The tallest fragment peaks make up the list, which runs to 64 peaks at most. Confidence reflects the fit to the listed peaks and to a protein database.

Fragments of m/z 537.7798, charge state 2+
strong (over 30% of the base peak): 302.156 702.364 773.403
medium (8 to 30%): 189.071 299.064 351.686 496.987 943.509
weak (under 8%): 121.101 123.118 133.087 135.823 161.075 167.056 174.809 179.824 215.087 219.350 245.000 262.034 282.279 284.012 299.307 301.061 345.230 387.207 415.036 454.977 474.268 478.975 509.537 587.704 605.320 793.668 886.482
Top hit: MGLAPMEGIR (prob. 99%)
Modified residues: none; Monoisotopic mass: 1073.5362 Da; Matched intensity: 74%; Bonds covered: 7 of 9; Organism: Homo sapiens; Order not fixed by the main ion series: G8-R10
Annotation: 161.075 (a2), 189.071 (b2), 302.156 (b3), 345.230 (y3), 351.686 (y6(2+)), 387.207 (y7(2+)), 474.268 (y4), 605.320 (y5), 702.364 (y6), 773.403 (y7), 886.482 (y8), 943.509 (y9)

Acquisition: Sample: Homo sapiens. Fragmented using HCD.